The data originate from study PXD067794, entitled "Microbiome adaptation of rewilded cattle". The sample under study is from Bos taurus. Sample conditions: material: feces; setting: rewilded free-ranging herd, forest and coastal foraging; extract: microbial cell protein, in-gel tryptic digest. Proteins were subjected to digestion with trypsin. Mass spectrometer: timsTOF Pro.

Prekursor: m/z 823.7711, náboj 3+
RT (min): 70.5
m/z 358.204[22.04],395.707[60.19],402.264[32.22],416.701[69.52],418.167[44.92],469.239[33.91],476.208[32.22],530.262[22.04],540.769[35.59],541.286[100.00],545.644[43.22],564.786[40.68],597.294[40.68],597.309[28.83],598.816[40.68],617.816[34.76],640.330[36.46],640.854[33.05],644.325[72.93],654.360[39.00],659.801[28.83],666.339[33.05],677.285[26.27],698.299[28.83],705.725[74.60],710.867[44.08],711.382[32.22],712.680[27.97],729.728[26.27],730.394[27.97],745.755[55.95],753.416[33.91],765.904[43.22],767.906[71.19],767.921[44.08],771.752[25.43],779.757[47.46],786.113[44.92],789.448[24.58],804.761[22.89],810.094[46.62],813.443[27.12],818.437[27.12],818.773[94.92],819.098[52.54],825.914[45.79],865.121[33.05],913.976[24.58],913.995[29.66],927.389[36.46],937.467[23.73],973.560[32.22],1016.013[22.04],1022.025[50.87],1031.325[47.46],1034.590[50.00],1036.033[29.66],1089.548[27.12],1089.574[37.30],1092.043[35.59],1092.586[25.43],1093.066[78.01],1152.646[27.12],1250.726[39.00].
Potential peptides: unassigned